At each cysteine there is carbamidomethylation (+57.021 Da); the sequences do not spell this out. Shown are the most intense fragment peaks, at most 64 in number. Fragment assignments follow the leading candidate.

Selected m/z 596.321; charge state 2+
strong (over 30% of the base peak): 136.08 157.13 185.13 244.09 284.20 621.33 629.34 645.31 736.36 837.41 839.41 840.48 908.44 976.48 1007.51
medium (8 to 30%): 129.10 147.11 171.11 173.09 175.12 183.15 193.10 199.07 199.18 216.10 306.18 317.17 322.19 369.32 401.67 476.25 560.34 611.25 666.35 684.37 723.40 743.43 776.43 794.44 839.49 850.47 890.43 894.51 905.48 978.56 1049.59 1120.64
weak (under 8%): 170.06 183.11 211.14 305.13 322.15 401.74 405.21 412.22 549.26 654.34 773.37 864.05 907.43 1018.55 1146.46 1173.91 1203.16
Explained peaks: y1 (175.12); y2 (322.19); y5 (621.33); y6 (736.36); y7 (837.41); y8 (908.44); y9 (1007.51); b2 (185.13); b3 (284.20); y8-H2O (890.43); b8-H2O (723.40); a2 (157.13); internal VA (171.11); internal AT (173.09)
Candidate: ALVATN[Deamidated]GLEFR (99%)
Molecular formula: C53H86N14O17
Monoisotopic mass: 1190.6295 Da
Observed mass: 1190.627 Da

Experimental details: The sample analysed here came from Schistosoma mansoni. Sample details: material: esophageal fragment of adult worm; time: adult, 45 days after mouse infection. The proteins had been digested by trypsin. The experiment used Q Exactive HF as its mass spectrometer.